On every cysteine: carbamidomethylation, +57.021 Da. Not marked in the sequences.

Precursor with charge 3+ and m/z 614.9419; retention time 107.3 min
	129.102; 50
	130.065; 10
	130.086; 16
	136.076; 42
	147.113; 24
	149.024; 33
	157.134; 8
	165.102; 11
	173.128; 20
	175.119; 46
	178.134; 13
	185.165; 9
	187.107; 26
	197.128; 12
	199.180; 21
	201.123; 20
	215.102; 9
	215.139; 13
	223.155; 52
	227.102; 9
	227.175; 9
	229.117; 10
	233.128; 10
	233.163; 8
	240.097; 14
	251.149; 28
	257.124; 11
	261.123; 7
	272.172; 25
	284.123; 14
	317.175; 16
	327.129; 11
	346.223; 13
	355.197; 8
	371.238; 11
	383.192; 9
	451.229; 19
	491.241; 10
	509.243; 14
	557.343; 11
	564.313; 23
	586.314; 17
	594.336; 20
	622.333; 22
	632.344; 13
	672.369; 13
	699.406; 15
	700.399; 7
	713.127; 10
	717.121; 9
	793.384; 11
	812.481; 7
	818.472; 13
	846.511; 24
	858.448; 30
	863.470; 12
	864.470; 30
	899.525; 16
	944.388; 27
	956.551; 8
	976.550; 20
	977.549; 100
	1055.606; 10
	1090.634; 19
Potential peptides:
#1 DVMVVFHAPWCGHCK - tentative, 60%
#2 other - tentative, 40%
Neutral mass: 1841.804 Da
Peak labels: {"y1-H2O": 129.102, "y7": 944.388, "a2": 187.107, "y1": 147.113, "y1-NH3": 130.086, "b2": 215.102}

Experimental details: In terms of species, the sample is from Schistosoma mansoni. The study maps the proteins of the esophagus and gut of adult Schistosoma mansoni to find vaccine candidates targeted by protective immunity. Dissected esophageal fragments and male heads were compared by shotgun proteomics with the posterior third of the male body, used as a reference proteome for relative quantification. Conditions of this sample: material: male posterior third (back end); time: adult, 45 days after mouse infection; sex: male. Cleavage enzyme: trypsin.